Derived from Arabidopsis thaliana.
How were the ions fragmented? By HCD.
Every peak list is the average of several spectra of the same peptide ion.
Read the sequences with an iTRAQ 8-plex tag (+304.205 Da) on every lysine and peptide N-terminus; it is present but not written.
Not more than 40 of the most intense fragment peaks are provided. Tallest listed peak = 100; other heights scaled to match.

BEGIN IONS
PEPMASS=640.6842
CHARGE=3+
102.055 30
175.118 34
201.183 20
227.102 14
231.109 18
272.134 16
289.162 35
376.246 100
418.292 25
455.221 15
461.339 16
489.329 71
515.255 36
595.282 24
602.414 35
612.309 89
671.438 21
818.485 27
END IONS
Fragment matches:
m/z 102.055: E immonium
m/z 175.118: y_1
m/z 227.102: internal PE
m/z 272.134: y_2-NH3
m/z 289.162: y_2
m/z 376.246: b_1
m/z 461.339: a_2
m/z 489.329: b_2
m/z 515.255: y_4
m/z 595.282: y_5-NH3
m/z 602.414: b_3
m/z 612.309: y_5
m/z 671.438: b_4-H2O
m/z 818.485: b_5
Suggested sequence: AILSEFTEIPPENR
Assignment confidence: 0.99
Close rivals: none in contention
Elemental formula: C79[13C]7H138N21[15N]O27